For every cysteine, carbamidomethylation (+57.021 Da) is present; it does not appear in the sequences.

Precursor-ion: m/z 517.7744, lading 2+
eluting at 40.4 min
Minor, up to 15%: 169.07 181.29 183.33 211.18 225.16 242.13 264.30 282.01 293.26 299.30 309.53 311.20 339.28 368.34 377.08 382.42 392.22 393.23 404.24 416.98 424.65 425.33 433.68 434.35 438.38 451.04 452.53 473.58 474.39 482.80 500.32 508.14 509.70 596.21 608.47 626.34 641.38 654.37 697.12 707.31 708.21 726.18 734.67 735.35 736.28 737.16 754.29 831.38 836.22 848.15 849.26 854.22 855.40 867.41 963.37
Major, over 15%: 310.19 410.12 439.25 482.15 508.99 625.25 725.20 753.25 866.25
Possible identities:
- APIQWEER[Label:13C(6)] (prob. 99%)
Modified residues: a heavy SILAC label on R8
Monoisotopic mass: 1033.5288 Da
Precursor mass error: +5.2 ppm
Intensity explained: 79%
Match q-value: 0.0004
Protein: Isocitrate dehydrogenase [NAD] subunit alpha, mitochondrial (Idh3a, Q9D6R2)
Organism: Mus musculus
Precursor neutral mass: 1033.534 Da
Explained peaks: 169.07: b2; 282.01: b3; 310.19: y2; 393.23: b4-NH3; 410.12: b4; 433.68: y6²⁺; 439.25: y3; 482.15: y7²⁺; 508.99: parent-H2O²⁺; 596.21: b5; 625.25: y4; 626.34: y4 13C; 707.31: b6-H2O; 725.20: b6; 726.18: b6 13C; 735.35: y5-H2O; 753.25: y5; 754.29: y5 13C; 854.22: b7; 855.40: b7 13C; 866.25: y6; 867.41: y6 13C; 963.37: y7

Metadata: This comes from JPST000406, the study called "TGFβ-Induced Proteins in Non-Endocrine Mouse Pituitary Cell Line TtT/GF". Sample source (organism): Mus musculus. Recorded for this sample: strain: TtT/GF; material: cultured cells; silac mix: vehicle (light) and SB431542 TGFβ receptor I inhibitor (heavy); fraction: fraction 4. The protein sample was treated with trypsin for digestion. The data come from LTQ Orbitrap. Fragments were measured at unit resolution, so match them within 0.5 m/z.